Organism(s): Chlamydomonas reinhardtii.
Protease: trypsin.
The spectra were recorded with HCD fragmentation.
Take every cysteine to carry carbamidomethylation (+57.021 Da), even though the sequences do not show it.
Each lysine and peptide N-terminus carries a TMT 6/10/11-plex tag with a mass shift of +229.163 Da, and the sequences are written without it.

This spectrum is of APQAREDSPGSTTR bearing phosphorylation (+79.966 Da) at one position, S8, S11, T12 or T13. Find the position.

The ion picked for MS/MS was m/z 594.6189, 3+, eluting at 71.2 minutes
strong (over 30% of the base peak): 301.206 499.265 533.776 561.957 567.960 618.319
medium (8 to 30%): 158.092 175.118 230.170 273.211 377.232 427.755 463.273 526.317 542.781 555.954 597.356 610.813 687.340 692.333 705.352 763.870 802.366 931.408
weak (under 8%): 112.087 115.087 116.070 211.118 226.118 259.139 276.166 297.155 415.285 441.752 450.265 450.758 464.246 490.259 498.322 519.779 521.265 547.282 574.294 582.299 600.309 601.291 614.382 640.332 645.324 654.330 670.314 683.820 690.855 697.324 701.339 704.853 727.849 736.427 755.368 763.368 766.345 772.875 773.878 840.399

The modification is on S8: APQAREDS[Phospho]PGSTTR. A fit to y4 at 464.246, y5 at 521.265 and y6 at 618.319 is obtained with S8 and not with S11. The site that agrees with y4 at 464.246, y5 at 521.265 and y6 at 618.319 is S8 and not T12. It is S8, and not T13, that fits y4 at 464.246, y5 at 521.265 and y6 at 618.319.

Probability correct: 0.99
Annotated peaks: y1 = 175.12; y2 = 276.17; y4 = 464.25; y5 = 521.27; y6 = 618.32; b1 = 301.21; b3 = 526.32; b4 = 597.36; b5 2+ = 377.23; b6 2+ = 441.75; b7 2+ = 499.27; y1-NH3 = 158.09; y2-NH3 = 259.14; y6-H2O = 600.31; y6-NH3 = 601.29; y7-H3PO4 = 687.34; y8-H3PO4 = 802.37; y9-H3PO4 = 931.41; y13-H3PO4 2+ = 692.33; b5-NH3 = 736.43; b7-H2O 2+ = 490.26; b8-H3PO4 2+ = 533.78; b9-H3PO4 2+ = 582.30; b10-H3PO4 2+ = 610.81; b11-H3PO4 2+ = 654.33; b12-H3PO4 2+ = 704.85; a1 = 273.21; a3 = 498.32; prec-H3PO4 3+ = 561.96; int(PQ) = 226.12; int(PQA) = 297.16; int(PQARED) = 697.32; Imm-R-NH3 = 112.09; cleaved tag = 230.17